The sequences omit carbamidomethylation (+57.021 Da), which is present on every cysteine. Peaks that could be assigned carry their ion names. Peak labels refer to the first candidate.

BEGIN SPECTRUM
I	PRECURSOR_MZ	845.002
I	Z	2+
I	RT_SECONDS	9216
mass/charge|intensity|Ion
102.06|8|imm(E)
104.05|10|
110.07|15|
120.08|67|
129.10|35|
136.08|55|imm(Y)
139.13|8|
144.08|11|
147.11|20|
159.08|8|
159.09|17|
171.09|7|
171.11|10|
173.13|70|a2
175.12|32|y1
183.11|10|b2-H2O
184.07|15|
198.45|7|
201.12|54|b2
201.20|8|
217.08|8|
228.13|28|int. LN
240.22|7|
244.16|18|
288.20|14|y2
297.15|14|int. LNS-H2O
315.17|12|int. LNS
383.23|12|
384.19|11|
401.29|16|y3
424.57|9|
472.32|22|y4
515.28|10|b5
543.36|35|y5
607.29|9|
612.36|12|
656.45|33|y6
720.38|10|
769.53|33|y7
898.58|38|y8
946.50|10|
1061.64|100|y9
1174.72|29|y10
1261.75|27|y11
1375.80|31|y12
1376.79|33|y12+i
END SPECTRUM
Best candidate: SILNSLYELLAALIR
How sure: 0.99
Other candidates: none
Mods: none
Molecular formula: C78H133N19O22
Theoretical neutral mass: 1687.9873 Da
Explained intensity: 67%
Bonds covered: 13 of 14
From protein: Ryanodine receptor 2 (Ryr2, E9Q401)
Species: Mus musculus
Observed mass: 1687.989 Da
Order not fixed by the main ion series: S1-I2

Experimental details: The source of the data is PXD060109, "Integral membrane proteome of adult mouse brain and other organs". The analysed material came from Mus musculus. Recorded for this sample: genotype: wild type; material: heart; extract: integral membrane fraction (carbonate-extracted); time: adult. Digestion enzyme: trypsin.